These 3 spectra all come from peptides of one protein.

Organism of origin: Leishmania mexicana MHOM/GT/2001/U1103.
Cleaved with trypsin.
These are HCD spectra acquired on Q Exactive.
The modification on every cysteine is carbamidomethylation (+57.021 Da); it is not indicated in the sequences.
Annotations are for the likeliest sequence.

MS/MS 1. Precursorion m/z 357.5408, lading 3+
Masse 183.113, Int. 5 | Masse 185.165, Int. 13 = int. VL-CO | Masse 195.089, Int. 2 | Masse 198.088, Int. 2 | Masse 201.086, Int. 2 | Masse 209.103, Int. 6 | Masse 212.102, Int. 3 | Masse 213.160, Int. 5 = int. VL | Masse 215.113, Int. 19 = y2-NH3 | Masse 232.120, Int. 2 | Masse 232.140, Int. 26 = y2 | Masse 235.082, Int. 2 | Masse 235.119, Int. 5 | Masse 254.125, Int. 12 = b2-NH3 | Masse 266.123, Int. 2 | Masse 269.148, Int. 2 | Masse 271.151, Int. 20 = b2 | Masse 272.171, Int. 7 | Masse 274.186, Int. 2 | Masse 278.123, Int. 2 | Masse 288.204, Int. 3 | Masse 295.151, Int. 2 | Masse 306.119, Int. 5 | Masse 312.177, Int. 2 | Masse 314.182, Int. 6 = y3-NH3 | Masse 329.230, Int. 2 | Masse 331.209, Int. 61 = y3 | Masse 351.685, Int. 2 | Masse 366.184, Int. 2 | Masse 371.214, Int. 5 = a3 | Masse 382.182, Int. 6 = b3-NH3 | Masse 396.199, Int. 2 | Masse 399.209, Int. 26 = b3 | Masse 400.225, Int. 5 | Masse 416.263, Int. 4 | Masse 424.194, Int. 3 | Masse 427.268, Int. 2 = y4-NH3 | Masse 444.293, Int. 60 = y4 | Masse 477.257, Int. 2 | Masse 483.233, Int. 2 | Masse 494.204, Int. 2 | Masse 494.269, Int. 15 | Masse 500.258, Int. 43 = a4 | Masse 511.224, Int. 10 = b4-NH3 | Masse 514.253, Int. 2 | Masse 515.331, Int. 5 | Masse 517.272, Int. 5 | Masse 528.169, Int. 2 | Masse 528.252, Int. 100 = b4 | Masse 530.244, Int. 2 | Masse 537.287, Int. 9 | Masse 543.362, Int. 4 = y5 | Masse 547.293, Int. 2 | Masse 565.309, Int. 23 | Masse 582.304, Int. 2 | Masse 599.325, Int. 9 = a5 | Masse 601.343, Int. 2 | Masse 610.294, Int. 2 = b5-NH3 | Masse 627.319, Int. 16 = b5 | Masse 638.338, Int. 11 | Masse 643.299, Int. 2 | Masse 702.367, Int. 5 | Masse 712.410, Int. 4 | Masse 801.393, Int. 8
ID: NRQEVLVGR
P(correct): 0.99

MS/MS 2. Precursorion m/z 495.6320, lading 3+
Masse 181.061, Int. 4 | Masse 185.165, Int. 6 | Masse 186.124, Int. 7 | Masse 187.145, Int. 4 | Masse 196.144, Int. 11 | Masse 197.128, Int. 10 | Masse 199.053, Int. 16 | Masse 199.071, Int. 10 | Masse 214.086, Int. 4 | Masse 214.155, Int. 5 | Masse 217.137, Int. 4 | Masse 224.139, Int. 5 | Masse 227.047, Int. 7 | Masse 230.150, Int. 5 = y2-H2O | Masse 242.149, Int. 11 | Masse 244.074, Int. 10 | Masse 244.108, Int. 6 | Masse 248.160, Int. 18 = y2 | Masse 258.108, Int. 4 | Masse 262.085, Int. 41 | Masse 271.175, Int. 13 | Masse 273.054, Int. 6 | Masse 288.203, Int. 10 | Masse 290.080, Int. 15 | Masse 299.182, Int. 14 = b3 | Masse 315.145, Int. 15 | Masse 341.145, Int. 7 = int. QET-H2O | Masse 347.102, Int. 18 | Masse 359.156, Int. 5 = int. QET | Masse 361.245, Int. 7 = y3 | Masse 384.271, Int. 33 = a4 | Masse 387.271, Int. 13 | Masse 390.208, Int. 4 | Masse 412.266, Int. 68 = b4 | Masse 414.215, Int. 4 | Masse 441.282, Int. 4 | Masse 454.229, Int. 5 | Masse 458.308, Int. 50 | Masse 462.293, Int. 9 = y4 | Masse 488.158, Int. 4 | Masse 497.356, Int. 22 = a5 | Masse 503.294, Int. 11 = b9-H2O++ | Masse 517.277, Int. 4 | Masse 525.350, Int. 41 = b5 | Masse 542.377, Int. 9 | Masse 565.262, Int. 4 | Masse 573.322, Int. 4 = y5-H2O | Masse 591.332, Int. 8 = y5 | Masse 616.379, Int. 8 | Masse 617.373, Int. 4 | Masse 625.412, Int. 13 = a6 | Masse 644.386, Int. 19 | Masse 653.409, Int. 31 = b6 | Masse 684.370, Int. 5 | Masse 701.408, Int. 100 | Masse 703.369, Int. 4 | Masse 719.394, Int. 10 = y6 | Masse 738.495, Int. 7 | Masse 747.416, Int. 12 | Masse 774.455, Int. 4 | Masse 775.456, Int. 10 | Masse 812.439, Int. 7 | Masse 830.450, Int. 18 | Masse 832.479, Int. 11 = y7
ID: RAAILQLQETITK
P(correct): 0.99
Likely interfering peptide: CEGWAVLR/2 at m/z 495.75, with y2 288.20; b2 290.08; b3 347.10; y3 387.27; y4 458.31; y5 644.39; y6 701.41; y7 830.45

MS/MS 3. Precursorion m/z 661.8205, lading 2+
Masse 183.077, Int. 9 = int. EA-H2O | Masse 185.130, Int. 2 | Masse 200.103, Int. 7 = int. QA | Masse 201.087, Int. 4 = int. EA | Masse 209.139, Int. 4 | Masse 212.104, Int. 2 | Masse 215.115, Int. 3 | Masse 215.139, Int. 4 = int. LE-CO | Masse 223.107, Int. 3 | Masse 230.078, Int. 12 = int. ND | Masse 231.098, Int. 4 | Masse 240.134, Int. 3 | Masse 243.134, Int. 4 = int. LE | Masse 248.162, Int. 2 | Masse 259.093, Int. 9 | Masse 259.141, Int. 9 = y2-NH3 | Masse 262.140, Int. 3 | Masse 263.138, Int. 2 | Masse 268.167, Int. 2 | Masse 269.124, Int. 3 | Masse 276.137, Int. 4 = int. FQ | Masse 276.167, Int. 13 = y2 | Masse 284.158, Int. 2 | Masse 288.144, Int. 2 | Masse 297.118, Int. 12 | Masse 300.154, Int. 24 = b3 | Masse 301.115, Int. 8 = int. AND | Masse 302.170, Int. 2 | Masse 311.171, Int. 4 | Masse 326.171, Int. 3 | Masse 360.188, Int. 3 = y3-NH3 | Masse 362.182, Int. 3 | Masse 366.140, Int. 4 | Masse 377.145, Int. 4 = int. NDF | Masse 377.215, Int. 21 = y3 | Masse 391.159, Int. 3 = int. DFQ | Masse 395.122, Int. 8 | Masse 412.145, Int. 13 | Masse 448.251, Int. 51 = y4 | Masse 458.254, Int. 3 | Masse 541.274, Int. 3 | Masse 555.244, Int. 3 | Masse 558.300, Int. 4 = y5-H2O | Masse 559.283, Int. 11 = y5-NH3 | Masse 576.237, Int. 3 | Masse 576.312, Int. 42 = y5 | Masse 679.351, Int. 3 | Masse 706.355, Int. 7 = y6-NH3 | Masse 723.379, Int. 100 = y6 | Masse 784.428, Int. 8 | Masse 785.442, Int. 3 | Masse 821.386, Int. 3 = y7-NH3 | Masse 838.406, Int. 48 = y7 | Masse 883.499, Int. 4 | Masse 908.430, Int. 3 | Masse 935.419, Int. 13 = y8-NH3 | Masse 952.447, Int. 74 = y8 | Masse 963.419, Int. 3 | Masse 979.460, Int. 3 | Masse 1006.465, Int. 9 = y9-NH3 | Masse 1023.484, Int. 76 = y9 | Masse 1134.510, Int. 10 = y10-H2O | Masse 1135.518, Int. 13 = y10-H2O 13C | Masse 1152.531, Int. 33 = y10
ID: GLEANDFQATTR
P(correct): 0.99

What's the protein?
Coiled-coil domain-containing protein 39 (LMXM_30_0230, E9B1H3).

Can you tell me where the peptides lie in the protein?
RAAILQLQETITK (324-336), NRQEVLVGR (638-646), GLEANDFQATTR (740-751).

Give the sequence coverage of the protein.
34 of 859 residues covered (4%).